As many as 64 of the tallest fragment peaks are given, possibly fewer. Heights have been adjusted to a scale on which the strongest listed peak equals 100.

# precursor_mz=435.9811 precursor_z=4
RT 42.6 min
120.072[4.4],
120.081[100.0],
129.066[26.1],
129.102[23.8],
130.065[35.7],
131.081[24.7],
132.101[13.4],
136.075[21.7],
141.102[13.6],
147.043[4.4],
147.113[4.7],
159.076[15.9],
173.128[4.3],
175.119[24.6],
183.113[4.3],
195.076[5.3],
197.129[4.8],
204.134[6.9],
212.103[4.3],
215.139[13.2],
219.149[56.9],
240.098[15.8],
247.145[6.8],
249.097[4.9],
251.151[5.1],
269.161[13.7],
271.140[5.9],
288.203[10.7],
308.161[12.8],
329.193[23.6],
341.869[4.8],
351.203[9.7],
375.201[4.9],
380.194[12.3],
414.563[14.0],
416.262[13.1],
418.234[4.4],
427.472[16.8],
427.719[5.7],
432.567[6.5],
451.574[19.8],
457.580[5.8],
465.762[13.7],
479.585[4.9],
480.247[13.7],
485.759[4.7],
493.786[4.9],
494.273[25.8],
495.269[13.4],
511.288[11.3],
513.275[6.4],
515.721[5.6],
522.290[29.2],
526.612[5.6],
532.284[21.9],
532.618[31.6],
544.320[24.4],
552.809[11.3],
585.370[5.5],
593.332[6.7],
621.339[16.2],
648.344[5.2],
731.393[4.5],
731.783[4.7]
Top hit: EQLEHIK[GG]THELHL
Assignment confidence: firm, 99%
Elemental formula: C76H121N23O24 | Monoisotopic mass: 1739.8955 Da | Error: -0.1 ppm | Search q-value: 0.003 | Protein match: Tyrosine-protein kinase CSK (Csk, P41241) | Residues: 438-450 | Species: Mus musculus | Residues the ladder does not order: E1-Q2, I6-K7, E10-L11
Annotation:
ion	m/z
y1	132.101
b2-H2O	240.098
y4-H2O^2	247.145
y2-H2O	251.151
y2	269.161
y6^2	375.201
y9^3	414.563
y10^3	457.580
y11^3	495.269
y4	511.288
y8^2	552.809
y9^2	621.339
y5	648.344
y6-H2O	731.393

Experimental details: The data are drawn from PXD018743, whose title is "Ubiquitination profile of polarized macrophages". Organism: Mus musculus. Recorded for this sample: material: macrophages; treatment: vehicle (PBS); extract: K-ε-GG ubiquitin remnant peptide enrichment. For digestion, trypsin was used. MS2 spectra: HCD, acquired on Q Exactive.